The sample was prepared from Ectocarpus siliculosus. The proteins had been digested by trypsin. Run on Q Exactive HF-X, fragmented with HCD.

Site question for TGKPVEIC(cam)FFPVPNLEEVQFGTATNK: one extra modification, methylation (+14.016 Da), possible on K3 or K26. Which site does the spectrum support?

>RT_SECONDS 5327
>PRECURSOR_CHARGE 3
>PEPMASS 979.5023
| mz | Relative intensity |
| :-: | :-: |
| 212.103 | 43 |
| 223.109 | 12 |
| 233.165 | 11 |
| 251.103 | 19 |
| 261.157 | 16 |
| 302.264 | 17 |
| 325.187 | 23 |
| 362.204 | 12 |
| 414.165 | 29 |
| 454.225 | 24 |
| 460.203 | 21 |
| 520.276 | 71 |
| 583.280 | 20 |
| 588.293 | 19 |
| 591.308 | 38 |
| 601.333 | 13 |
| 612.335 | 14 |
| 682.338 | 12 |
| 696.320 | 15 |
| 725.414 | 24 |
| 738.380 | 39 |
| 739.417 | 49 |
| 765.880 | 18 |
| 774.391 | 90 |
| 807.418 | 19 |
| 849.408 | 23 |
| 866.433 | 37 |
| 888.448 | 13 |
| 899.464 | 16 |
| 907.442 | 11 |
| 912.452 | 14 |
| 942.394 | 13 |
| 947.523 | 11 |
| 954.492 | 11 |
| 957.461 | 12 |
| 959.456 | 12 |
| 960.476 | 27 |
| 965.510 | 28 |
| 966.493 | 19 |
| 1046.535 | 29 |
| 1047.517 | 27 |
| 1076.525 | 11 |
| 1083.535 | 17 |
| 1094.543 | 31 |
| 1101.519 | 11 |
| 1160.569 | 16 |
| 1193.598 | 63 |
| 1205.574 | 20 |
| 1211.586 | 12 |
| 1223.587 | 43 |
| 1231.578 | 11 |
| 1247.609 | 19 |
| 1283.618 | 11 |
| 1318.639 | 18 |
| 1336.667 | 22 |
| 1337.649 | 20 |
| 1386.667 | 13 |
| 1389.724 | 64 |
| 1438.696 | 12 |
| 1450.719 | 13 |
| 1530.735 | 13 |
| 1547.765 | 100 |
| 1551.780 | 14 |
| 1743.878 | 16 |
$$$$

The modification is assigned to K3: TGK(me)PVEIC(cam)FFPVPNLEEVQFGTATNK. Checked against y14 2+ at 774.391, b10 at 1193.598 and y14 at 1547.765: K3 fits, no fit for K26.

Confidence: very strong
Peak labels:
- 212.103: int. PN
- 261.157: y2
- 325.187: int. PNL
- 362.204: y3
- 588.293: b10-H2O 2+
- 591.308: y6
- 682.338: int. PNLEEV
- 738.380: y7
- 765.880: y14-NH3 2+
- 774.391: y14 2+
- 849.408: y8-NH3
- 866.433: y8
- 899.464: b8
- 965.510: y9
- 1046.535: b9
- 1076.525: y10-H2O
- 1094.543: y10
- 1193.598: b10
- 1205.574: y11-H2O
- 1211.586: y21-H2O 2+
- 1223.587: y11
- 1318.639: y23 2+
- 1336.667: y12
- 1386.667: b25-H2O 2+
- 1389.724: b12
- 1450.719: y13
- 1530.735: y14-NH3
- 1547.765: y14
- 1743.878: y16